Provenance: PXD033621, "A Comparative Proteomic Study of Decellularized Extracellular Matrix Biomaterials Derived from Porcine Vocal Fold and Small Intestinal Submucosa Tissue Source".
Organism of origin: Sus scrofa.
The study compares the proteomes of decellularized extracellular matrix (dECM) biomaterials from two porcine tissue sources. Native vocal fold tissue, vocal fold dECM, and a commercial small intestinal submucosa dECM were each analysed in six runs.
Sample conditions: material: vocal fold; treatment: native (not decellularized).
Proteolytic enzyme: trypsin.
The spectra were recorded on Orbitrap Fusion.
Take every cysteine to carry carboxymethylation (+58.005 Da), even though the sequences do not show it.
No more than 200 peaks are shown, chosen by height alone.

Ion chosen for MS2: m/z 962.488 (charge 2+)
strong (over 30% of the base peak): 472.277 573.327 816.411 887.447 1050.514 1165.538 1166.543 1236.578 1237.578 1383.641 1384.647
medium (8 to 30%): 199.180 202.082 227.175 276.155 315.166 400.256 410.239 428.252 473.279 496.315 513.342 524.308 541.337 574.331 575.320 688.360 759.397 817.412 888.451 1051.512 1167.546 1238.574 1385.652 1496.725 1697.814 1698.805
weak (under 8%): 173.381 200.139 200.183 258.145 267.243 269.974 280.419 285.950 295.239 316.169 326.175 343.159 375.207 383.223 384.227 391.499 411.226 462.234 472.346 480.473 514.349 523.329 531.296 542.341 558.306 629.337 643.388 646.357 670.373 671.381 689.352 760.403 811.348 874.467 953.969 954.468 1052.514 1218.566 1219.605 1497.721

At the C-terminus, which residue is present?
Lysine (K).

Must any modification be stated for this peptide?
Yes. Modification list: deamidation on N8.

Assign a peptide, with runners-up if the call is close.
#1 LLSNLFAN[Deamidated]YAGADTPVEK (prob. 99%)

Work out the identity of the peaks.
y2 +EK	276.155
y4 +PV	472.277
y5 +T	573.327
y6 +D	688.360
y7 +A	759.397
y8 +G	816.411
y9 +A	887.447
y10 +Y	1050.514
y11 +N[Deamidated]	1165.538
y12 +A	1236.578
y13 +F	1383.641
y14 +L	1496.725
y16 +SN	1697.814
b2 +LL	227.175
b4 +SN	428.252
b5 +L	541.337
b8 +FAN[Deamidated]	874.467
y2-H2O	258.145
y12-H2O	1218.566
b4-H2O	410.239
b4-NH3	411.226
b5-H2O	523.329
b5-NH3	524.308
b6-NH3	671.381
b12-NH3	1219.605
a2	199.180
a4	400.256
a5	513.342
parent-NH3^2+	953.969
int(SN)	202.082
int(LSN)	315.166
int(SNLF)	462.234
a2 iso1	200.183
int(LSN) iso1	316.169
y4 iso1	473.279
a5 iso1	514.349
b5 iso1	542.341
y5 iso1	574.331
y7 iso1	760.403
y8 iso1	817.412
y9 iso1	888.451
parent-NH3^2+ iso1	954.468
y10 iso1	1051.512
y10 iso2	1052.514
y11 iso1	1166.543
y11 iso2	1167.546
y12 iso1	1237.578
y12 iso2	1238.574
y13 iso1	1384.647
y13 iso2	1385.652
y14 iso1	1497.721
y16 iso1	1698.805

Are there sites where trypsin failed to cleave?
There are none.

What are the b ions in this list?
b2, b4, b5 and b8.

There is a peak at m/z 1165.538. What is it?
Assignment for m/z 1165.538: y11, i.e. the last 11 residues (NYAGADTPVEK), charge 1+.

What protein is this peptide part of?
Myosin-7 (MYH7, P79293), residues 616 to 633; the same sequence is also encoded elsewhere (other genes: 13).